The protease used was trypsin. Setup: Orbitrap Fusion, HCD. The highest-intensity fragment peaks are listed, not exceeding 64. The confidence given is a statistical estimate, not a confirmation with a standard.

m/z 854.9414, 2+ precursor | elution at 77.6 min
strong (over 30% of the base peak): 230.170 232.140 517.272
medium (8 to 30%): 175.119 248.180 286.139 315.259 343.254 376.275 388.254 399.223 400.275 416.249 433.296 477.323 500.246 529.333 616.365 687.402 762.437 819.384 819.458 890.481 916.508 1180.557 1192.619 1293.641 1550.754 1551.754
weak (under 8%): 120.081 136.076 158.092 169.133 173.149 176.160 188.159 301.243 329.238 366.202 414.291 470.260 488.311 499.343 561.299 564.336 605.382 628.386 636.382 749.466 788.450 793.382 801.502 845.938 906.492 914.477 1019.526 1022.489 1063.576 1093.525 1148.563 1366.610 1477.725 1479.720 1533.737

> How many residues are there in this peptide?
13 residues.

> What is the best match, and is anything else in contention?
[TMT6plex]-WLSATQFEPSSAR (90%)

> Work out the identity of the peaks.
* 120.08 = imm F
* 158.09 = y1-NH3
* 175.12 = y1
* 230.17 = cleaved tag
* 388.25 = a1
* 416.25 = b1
* 500.25 = y5-NH3
* 517.27 = y5
* 529.33 = b2
* 616.37 = b3
* 687.40 = b4
* 788.45 = b5
* 793.38 = y7
* 845.94 = parent-H2O++
* 916.51 = b6
* 1022.49 = y9
* 1063.58 = b7
* 1093.53 = y10
* 1180.56 = y11
* 1192.62 = b8
* 1293.64 = y12
Likely co-fragmented peptide: [TMT6plex]-LGVEFDEETLDGR (2+), giving y2 232.14, b2 400.28, b3 499.34, y5 561.30, b4 628.39, y7 819.38, b6 890.48, b7 1019.53, b8 1148.56, y12 1366.61, b11 1477.73